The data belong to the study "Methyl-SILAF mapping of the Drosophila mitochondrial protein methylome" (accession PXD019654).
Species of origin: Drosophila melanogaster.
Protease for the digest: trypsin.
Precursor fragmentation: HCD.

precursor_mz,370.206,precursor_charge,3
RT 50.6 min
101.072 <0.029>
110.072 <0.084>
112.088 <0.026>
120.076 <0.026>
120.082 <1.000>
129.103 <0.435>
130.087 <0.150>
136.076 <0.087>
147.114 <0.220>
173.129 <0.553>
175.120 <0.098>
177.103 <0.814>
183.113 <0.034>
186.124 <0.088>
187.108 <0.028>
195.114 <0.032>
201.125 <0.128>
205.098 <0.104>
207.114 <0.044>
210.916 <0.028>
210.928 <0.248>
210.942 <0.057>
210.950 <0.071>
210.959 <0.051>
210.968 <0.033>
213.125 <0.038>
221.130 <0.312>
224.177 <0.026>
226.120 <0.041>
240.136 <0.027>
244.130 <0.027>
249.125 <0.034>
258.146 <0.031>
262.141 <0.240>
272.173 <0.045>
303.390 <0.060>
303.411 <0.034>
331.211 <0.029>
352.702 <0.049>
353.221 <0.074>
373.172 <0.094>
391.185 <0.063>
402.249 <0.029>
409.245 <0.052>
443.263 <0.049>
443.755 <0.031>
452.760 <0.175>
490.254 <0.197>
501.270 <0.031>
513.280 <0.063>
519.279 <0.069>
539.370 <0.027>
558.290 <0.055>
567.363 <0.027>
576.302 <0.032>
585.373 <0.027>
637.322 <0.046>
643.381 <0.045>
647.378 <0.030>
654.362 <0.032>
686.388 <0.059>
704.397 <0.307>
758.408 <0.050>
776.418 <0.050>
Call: GFSLGKKEDK - 99%
Modifications: none
Calculated monoisotopic mass: 1107.5924 Da
Matched intensity: 68%
Backbone bonds with an ion: 8 of 9
From protein: Short-chain specific acyl-CoA dehydrogenase, mitochondrial (Arc42, Q9VDT1)
Neutral mass: 1107.596 Da
Stretches of unproven order: G1-F2
Ions assigned:
120.082,imm(F)
129.103,y1-H2O
130.087,y1-NH3
147.114,y1
173.129,SL-CO internal
177.103,a2
183.113,SL-H2O internal
186.124,GK internal
201.125,SL internal
205.098,b2
240.136,KE-H2O internal
244.130,y2-H2O
258.146,KE internal
262.141,y2
352.702,y6++
373.172,y3-H2O
391.185,y3
409.245,y7++
443.263,GKKE internal
443.755,y8-H2O++
452.760,y8++
501.270,y4-H2O
519.279,y4
647.378,y5
686.388,y6-H2O
704.397,y6